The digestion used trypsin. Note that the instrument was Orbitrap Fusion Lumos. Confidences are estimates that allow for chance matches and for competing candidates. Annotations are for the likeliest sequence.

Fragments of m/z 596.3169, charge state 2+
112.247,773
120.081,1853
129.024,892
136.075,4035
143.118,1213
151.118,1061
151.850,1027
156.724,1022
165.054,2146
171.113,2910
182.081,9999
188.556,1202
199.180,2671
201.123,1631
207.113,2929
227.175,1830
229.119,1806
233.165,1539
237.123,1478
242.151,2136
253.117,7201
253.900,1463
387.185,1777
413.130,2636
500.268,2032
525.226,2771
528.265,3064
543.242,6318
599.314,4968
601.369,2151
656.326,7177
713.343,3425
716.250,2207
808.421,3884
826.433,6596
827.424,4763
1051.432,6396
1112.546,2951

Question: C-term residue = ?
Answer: Y = tyrosine.

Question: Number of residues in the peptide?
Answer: Residues: 11.

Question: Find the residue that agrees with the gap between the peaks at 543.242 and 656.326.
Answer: The gap is 113.084, which matches leucine or isoleucine (L/I), residue mass 113.084.

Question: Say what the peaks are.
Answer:
m/z 182.081: y_1
m/z 253.117: y_2
m/z 656.326: b_6
m/z 826.433: b_8
m/z 543.242: b_5
m/z 136.075: imm. Y
m/z 808.421: b_8-18
m/z 171.113: int. IG
m/z 525.226: b_5-18
m/z 199.180: int. LI-28
m/z 413.130: b_4-17
m/z 242.151: int. GLA
m/z 227.175: int. LI
m/z 229.119: int. DL
m/z 201.123: int. DL-28
m/z 143.118: int. IG-28

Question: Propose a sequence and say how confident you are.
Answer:
1) QADDLIIGLAY (prob. 99%)